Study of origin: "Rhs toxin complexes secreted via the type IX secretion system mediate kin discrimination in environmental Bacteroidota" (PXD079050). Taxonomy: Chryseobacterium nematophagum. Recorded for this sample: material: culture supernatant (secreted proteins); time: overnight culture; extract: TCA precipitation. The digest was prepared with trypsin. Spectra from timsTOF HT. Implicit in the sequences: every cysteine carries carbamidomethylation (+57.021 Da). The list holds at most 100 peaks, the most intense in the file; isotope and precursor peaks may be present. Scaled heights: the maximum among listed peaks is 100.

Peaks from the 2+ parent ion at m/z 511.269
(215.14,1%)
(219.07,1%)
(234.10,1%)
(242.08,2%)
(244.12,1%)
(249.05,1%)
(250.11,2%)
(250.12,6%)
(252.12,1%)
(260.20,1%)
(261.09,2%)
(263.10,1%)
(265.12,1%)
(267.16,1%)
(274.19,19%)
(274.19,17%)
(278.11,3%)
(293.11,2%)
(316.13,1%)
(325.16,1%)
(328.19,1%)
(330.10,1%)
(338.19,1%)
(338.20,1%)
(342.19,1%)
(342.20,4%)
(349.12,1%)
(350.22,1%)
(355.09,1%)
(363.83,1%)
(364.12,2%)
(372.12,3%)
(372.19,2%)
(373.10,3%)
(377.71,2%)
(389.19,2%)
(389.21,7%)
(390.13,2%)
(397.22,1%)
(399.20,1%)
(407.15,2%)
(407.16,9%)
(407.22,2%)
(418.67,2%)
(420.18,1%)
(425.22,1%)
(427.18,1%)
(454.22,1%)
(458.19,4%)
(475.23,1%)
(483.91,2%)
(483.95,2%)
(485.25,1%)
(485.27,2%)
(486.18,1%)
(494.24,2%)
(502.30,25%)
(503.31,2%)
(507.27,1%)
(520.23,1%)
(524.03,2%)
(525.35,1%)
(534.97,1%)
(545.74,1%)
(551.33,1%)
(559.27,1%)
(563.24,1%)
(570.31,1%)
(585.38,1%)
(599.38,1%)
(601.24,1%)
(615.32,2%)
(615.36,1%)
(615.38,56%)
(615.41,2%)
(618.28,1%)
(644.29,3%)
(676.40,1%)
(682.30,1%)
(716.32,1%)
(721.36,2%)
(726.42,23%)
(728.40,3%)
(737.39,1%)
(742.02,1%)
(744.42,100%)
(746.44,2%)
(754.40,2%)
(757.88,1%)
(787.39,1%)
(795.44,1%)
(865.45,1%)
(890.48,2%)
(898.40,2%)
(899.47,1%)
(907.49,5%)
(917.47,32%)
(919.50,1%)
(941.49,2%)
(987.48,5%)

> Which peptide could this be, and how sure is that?
NYELIDVR, probability 99%

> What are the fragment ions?
  744.42 y6
  615.38 y5
  502.30 y4
  726.42 y6-H2O
  274.19 y2
  407.16 b3
  389.21 y3
  250.12 a2
  907.49 y7
  342.20 int LID
  278.11 b2
  372.19 y3-NH3
  390.13 b3-NH3
  615.32 b5-H2O
  485.27 y4-NH3
  293.11 int YE
  261.09 b2-NH3
  265.12 int YE-CO

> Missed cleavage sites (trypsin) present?
There are none.

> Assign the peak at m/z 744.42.
m/z 744.42 = y6; the last 6 residues (ELIDVR), charge 1+.

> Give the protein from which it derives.
Rhodanese-like domain-containing protein (D1632_14205, A0A3M7L805), residues 11 to 18; it is shared, with other genes numbering 1.